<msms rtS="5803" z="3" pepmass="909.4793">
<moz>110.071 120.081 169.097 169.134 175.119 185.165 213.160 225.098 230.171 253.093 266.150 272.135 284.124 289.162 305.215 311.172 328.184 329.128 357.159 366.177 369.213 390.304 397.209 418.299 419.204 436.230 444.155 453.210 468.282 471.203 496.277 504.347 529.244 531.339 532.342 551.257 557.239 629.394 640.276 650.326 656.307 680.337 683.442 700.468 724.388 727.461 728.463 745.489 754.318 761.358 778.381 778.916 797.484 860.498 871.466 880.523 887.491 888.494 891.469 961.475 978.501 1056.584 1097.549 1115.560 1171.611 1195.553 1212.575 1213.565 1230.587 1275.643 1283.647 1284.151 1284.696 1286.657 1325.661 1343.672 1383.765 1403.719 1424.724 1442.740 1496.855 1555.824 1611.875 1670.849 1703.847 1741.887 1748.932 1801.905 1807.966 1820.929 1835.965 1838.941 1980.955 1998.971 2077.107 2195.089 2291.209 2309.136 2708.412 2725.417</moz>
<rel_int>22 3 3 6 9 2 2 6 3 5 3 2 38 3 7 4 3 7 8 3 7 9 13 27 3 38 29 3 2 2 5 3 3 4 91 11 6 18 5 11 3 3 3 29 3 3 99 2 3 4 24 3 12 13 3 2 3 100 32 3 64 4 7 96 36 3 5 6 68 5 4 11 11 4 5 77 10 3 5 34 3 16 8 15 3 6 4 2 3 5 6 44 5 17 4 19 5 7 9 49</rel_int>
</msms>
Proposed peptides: {"[TMTpro]-INPVC[Carbamidomethyl]PADLVIDHSIQVDFNR": 0.99}
Modifications: a TMTpro tag on the N-terminus and carbamidomethylation on C5
Calculated mass: 2725.4182 Da
Explained intensity: 89%
Bonds covered: 20 of 20
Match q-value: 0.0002
Residues the ladder does not order: none
What each peak is:
b5	888.49
b4	728.46
y9	1115.56
b2	532.34
y11	1343.67
y10	1230.59
y8	978.50
y16	1838.94
y3	436.23
PAD internal	284.12
b8	1171.61
y12	1442.74
y7	891.47
a4	700.47
C[Carbamidomethyl]PAD internal	444.16
b1	418.30
y6	778.38
immonium H	110.07
y19	2195.09
b3	629.39
y17	1998.97
y13	1555.82
y14	1670.85
PADL internal	397.21
a5	860.50
y4	551.26
y5	650.33
b9	1284.70
b10	1383.77
a1	390.30
y1	175.12
b12	1611.88
PVC[Carbamidomethyl] internal	357.16
y9-H2O	1097.55
C[Carbamidomethyl]PA internal	329.13
y20	2309.14
cleaved tag	305.22
b14	1835.97
y15	1741.89
HS internal	225.10
y10-NH3	1213.57
PVC[Carbamidomethyl]PAD internal	640.28
y11-H2O	1325.66
y17-H2O	1980.96
PADLV internal	496.28
b18	2291.21
y16-H2O	1820.93
y10-H2O	1212.58
DH internal	253.09
y12-H2O	1424.72
b16	2077.11
b13	1748.93
b7	1056.58
y6-NH3	761.36
NPV internal	311.17
b5-NH3	871.47
a14	1807.97
b11	1496.86
a2	504.35
y2	289.16
DLV internal	328.18
IDH internal	366.18
PA internal	169.10
immonium F	120.08
y3-NH3	419.20
y8-NH3	961.48
IDHS internal	453.21
NPVC[Carbamidomethyl] internal	471.20
y2-NH3	272.14
LV internal	213.16
LV-CO internal	185.17

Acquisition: The origin of the sample is Rattus norvegicus. The enzyme used for digestion was trypsin. For these measurements the instrument was Q Exactive HF.